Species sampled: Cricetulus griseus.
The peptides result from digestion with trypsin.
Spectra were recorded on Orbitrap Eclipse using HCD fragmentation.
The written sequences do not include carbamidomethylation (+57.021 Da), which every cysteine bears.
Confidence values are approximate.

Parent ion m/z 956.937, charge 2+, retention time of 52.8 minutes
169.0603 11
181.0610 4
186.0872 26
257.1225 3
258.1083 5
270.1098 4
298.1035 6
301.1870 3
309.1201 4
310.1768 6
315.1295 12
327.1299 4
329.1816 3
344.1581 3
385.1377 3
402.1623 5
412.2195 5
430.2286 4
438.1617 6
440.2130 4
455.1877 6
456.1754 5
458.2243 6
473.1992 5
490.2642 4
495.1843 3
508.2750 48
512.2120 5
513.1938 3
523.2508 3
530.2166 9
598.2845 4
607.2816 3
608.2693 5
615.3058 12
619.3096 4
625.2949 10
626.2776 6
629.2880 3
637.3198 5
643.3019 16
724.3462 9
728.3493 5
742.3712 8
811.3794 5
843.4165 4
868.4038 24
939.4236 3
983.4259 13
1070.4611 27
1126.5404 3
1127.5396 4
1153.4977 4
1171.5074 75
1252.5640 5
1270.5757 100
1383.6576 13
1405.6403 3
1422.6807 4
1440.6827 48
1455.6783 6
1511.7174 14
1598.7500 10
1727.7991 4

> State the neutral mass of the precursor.
It comes to 1911.859 Da, via (m/z − 1.00728) × 2.

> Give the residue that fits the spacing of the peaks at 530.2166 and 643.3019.
Delta = 113.0853; match: leucine or isoleucine (L/I) (residue mass 113.0841).

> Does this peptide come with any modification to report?
No, none.

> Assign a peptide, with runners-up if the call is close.
- GQESAGIVTSDGSSEPTYK - 99%

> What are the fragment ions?
1270.5757 is y12+ | 1171.5074 is y11+ | 1440.6827 is y14+ | 508.2750 is y4+ | 1070.4611 is y10+ | 186.0872 is b2+ | 868.4038 is y8+ | 643.3019 is b7+ | 1511.7174 is y15+ | 1383.6576 is y13+ | 983.4259 is y9+ | 615.3058 is a7+ | 315.1295 is b3+ | 169.0603 is b2-NH3+ | 1598.7500 is y16+ | 625.2949 is b7-H2O+ | 530.2166 is b6+ | 724.3462 is y6+ | 742.3712 is b8+ | 626.2776 is b7-NH3+ | 455.1877 is b5-H2O+ | 298.1035 is b3-NH3+ | 310.1768 is y2+ | 456.1754 is b5-NH3+ | 402.1623 is b4+ | 473.1992 is b5+ | 1252.5640 is y12-H2O+ | 811.3794 is y7+ | 512.2120 is b6-H2O+ | 637.3198 is y5+ | 258.1083 is int QE | 1153.4977 is y11-H2O+ | 1727.7991 is y17+ | 490.2642 is y4-H2O+ | 843.4165 is b9+ | 619.3096 is y5-H2O+ | 1422.6807 is y14-H2O+ | 329.1816 is int SAGI | 385.1377 is b4-NH3+ | 513.1938 is b6-NH3+

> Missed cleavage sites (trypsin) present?
Zero.

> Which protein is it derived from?
Amidophosphoribosyltransferase (Ppat, A0A061IN58), residues 44 to 62; number of other genes with the same peptide: 1.

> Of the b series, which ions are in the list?
b2, b3, b4, b5, b6, b7, b8 and b9.